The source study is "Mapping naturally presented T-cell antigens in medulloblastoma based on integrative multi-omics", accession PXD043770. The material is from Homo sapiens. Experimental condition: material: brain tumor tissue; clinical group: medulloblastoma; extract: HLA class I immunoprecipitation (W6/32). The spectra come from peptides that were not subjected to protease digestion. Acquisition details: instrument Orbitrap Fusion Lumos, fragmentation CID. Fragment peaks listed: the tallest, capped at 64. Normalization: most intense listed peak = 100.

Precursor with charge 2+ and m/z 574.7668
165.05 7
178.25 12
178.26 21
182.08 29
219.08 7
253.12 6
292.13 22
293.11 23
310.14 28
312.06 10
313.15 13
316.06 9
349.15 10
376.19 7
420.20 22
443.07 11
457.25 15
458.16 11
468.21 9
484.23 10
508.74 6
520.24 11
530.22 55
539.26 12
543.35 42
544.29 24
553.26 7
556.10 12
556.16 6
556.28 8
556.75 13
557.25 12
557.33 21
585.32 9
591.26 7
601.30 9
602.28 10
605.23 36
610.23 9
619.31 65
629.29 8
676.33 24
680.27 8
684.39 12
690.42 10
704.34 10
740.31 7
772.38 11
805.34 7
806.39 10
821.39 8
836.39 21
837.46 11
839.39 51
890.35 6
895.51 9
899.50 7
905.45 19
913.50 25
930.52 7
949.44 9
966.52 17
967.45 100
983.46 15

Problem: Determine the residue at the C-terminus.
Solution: Tyrosine [Y].

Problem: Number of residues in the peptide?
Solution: A total of 9 residues.

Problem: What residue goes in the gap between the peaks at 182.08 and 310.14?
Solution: The two peaks differ by 128.06; this matches glutamine (Q), residue mass 128.06.

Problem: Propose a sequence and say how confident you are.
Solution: QIYDVGYQY - near certain, 99%

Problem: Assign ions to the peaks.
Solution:
y1+: 182.08
y2+: 310.14
y4+: 530.22
y5+: 629.29
b4+: 520.24
b5+: 619.31
b6+: 676.33
b7+: 839.39
b8+: 967.45
y2-H2O+: 292.13
y2-NH3+: 293.11
y7-NH3+: 890.35
b5-H2O+: 601.30
b5-NH3+: 602.28
b7-H2O+: 821.39
b8-H2O+: 949.44
internal GYQ: 349.15

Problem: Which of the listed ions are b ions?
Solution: b4, b5, b6, b7 and b8.

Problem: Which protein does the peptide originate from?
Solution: Patatin-like phospholipase domain-containing protein 6 (PNPLA6, Q8IY17), residues 1241 to 1249.

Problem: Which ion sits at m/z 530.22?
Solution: The ion y4+ accounts for m/z 530.22: the last 4 residues (GYQY), charge 1+.